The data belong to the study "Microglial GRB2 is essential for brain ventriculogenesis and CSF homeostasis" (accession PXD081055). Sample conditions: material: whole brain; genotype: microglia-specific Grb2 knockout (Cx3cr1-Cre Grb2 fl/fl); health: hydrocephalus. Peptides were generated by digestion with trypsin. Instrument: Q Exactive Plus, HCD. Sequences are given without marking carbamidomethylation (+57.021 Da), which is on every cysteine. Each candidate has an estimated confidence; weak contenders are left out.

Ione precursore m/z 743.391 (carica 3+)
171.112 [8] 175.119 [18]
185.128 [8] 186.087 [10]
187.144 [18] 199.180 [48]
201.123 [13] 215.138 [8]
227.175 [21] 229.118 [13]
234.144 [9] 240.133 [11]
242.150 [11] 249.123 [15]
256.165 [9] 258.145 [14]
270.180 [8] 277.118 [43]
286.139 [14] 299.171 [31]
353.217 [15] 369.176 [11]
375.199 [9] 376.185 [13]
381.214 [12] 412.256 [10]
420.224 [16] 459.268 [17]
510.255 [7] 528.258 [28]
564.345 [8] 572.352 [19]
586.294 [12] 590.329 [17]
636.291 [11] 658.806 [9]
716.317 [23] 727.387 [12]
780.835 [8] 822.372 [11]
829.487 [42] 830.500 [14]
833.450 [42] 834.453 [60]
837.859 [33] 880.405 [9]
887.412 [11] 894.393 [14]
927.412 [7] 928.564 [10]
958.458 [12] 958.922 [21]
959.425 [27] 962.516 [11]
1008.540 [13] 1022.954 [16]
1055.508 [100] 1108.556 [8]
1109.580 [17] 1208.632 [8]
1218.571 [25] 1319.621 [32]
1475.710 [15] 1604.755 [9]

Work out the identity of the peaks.
234.144 = y(2)+ | 420.224 = y(3)+ | 590.329 = y(5)+ | 727.387 = y(6)+ | 887.412 = y(7)+ | 958.458 = y(8)+ | 1055.508 = y(9)+ | 528.258 = y(9)++ | 1218.571 = y(10)+ | 1319.621 = y(11)+ | 1475.710 = y(13)+ | 1604.755 = y(14)+ | 227.175 = b(2)+ | 412.256 = b(4)+ | 199.180 = a(2)+ | 240.133 = int(GVT-H2O) | 258.145 = int(GVT) | 270.180 = int(GLV) | 286.139 = int(VEG) | 299.171 = int(LQG) | 636.291 = int(PACHGI)

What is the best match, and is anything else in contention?
ILQGLVEGVTYPACHGIWSK (99%)

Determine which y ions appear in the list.
y2, y3, y5, y6, y7, y8, y9, y10, y11, y13 and y14.

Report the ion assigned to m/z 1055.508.
It is y(9)+ at m/z 1055.508: the last 9 residues (PACHGIWSK), charge 1+.